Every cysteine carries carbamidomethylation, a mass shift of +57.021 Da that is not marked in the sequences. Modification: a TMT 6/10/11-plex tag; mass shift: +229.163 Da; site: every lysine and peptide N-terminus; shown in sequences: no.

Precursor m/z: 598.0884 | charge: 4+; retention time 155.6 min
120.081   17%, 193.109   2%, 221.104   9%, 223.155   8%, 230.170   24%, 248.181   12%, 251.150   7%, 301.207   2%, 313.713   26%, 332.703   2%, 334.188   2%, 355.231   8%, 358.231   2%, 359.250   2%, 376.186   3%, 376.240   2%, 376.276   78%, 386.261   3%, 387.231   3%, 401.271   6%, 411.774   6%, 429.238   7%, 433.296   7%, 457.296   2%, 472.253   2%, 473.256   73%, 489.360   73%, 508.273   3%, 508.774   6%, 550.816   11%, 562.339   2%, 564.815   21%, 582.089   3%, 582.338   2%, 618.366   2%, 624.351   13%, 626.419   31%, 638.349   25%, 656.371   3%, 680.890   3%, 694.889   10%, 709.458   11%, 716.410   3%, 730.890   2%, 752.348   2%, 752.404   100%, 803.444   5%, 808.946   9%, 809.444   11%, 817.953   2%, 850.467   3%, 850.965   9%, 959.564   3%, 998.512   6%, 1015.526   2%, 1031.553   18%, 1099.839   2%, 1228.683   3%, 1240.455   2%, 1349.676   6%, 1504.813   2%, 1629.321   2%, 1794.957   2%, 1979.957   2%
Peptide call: AGDLRDTGIFLDLM(ox)HLK
Confidence: 99%
Modified residues: oxidation on M14; Molecular formula: C101[13C]8H179N25[15N]2O30S; Precursor mass error: +0.2 ppm; Share of listed intensity explained: 78%; Bond coverage: 14 of 16; From protein: X-ray repair cross-complementing protein 6 (XRCC6, P12956); Location: 190-206; Taxon: Homo sapiens; Order taken from the database: L4-D6
What each peak is: 752.404 b12++ | 376.276 y1 | 473.256 b3 | 489.360 y2 | 626.419 y3 | 313.713 y3++ | 638.349 b10++ | 230.170 tag ion | 564.815 b9++ | 120.081 immonium F | 709.458 y4-CH4SO | 809.444 b13++ iso1 | 694.889 b11++ | 808.946 b13++ | 223.155 int(HL-CO) | 355.231 y4-CH4SO++ | 429.238 b6++ | 251.150 int(HL) | 998.512 b8-NH3 | 716.410 y10++ | 376.186 int(FLD) | 508.273 b8++ | 387.231 y4++ | 582.089 precursor-CH4SO++++ | 359.250 y1-NH3 | 301.207 b1 | 358.231 b2 | 582.338 precursor-CH4SO++++ iso1

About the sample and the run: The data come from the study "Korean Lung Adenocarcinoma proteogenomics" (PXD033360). This one is from Homo sapiens. Conditions of this sample: material: lung tissue; clinical group: never-smoker lung adenocarcinoma without EGFR or ALK alteration; extract: tryptic peptides, high-pH reversed-phase fraction, global proteome; fraction: 10. Proteolytic enzyme: trypsin. Instrument = Q Exactive; fragmentation = HCD.